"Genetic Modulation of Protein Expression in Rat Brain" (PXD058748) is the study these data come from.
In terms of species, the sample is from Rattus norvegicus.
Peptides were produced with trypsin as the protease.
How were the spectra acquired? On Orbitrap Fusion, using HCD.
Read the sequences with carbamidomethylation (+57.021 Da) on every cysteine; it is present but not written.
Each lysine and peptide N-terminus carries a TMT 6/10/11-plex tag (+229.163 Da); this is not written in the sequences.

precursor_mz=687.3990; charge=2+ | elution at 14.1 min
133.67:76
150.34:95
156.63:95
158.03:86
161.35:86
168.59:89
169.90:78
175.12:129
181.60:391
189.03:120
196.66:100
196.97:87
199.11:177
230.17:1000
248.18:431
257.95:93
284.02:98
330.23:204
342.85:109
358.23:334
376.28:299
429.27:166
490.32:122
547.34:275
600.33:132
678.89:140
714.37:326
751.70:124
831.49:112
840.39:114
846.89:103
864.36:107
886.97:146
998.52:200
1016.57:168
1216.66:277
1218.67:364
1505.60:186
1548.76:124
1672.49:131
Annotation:
y1 +K 376.28
y2 +N 490.32
y3 +G 547.34
y6 +GNL 831.49
y8 +AN 1016.57
b1 +Q 358.23
b2 +A 429.27
b4 +NG 600.33
b5 +N 714.37
b8 +LGN 998.52
a1 330.23
parent-NH3 2+ 678.89
intact tag 230.17
Possible sequences: {"QANGNLGNK": "99%"}
Elemental formula: C52[13C]8H102N16[15N]2O18 | Precursor mass error: +0.4 ppm | Intensity explained: 46% | Cleavages seen: 8 of 8 | From protein: Ankyrin 1 (Ank1, A0A8I5ZJ94) | Taxon: Rattus norvegicus | Order not fixed by the main ion series: none